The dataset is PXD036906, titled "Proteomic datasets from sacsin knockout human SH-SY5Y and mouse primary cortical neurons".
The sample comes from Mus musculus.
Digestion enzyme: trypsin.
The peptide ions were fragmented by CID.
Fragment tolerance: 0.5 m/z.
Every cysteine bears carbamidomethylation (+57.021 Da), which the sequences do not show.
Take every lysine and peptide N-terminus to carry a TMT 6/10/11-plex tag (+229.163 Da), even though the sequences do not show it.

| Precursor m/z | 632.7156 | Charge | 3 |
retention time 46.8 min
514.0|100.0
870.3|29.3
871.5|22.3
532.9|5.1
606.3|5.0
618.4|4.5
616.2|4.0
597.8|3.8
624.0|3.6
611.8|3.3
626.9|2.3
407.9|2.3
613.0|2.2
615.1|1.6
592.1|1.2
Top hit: QVKPDPTPLLSSR (very likely, 90%)
Elemental formula: C79[13C]8H148N20[15N]2O24
Theoretical neutral mass: 1895.1246 Da
Matched intensity: 73%
Bonds covered: 2 of 12
Fragment annotation: 407.9 -> b3++; 514.0 -> b5++ or y12+++; 532.9 -> y10-H2O++; 626.9 -> prec-H2O+++; 870.3 -> y8